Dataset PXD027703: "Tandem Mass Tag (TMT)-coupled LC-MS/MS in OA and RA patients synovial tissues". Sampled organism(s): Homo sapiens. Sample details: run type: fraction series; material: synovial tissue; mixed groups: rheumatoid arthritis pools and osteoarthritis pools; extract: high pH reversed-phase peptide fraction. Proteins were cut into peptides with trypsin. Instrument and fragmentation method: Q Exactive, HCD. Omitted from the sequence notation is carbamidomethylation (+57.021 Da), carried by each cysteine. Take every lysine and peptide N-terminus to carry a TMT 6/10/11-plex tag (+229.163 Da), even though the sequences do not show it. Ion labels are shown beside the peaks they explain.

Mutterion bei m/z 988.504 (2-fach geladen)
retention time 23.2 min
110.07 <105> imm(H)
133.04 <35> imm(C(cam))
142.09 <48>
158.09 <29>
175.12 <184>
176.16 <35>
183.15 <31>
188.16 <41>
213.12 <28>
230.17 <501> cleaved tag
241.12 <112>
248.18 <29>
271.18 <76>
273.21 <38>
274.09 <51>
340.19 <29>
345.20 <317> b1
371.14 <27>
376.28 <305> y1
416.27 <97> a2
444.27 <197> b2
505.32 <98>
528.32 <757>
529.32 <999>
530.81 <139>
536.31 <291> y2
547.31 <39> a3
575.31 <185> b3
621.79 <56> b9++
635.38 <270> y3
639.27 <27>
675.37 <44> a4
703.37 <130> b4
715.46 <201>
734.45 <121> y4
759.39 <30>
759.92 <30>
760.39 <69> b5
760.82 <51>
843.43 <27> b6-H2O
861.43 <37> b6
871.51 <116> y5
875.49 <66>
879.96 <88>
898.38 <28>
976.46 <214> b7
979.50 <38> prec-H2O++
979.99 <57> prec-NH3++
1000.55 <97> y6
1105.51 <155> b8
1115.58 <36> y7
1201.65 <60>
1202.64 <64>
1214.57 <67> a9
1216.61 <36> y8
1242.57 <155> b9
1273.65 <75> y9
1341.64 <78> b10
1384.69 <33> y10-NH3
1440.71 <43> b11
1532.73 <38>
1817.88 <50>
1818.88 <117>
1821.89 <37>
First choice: DVMQGTDEHVVCK - 99%
Theoretical neutral mass: 1974.9909 Da
Bond coverage: 12 of 12
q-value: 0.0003
Protein match: Immunoglobulin heavy constant mu (IGHM, P01871)
Protein positions: 77-89
Organism: Homo sapiens
Measured neutral mass: 1974.993 Da
Stretches of unproven order: none